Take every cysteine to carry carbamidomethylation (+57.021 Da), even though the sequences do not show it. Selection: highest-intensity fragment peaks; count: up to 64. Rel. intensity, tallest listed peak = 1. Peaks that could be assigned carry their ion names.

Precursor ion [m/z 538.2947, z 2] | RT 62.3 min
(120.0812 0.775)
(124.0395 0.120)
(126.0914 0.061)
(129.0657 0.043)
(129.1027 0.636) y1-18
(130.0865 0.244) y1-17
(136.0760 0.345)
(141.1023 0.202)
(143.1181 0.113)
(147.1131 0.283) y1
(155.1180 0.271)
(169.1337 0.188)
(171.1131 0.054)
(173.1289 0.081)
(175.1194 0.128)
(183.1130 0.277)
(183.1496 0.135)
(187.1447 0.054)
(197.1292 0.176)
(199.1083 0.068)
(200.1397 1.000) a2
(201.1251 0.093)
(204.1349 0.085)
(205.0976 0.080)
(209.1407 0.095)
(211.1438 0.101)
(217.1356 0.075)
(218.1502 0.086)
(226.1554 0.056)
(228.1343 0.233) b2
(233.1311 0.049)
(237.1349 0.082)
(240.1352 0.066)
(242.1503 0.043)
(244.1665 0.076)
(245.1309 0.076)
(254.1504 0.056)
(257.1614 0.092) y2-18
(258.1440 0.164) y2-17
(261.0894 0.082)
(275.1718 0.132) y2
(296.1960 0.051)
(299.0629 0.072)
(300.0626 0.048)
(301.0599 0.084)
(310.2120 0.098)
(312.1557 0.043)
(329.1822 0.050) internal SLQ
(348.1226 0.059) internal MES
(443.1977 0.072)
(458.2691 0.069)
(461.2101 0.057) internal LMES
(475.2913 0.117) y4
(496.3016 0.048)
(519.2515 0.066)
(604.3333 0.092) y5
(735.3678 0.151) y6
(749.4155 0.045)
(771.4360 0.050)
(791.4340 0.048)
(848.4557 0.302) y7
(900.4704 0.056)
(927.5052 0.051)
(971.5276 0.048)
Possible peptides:
- NILMESLQK, probability 0.99
Modifications: none
Elemental formula: C46H82N12O15S
Precursor mass error: +0.5 ppm
Backbone bonds with an ion: 6 of 8
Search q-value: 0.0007
Stretches of unproven order: N1-I2, S6-L7

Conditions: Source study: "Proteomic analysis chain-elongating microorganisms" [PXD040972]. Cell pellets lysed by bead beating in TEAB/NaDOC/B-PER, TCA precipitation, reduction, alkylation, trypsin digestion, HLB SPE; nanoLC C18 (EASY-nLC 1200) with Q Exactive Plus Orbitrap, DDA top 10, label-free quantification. Recorded for this sample: organism: Clostridium kluyveri-dominated enrichment culture; material: cell pellet; medium: mineral medium. Proteolysis was carried out with trypsin. Fragmentation was done with HCD.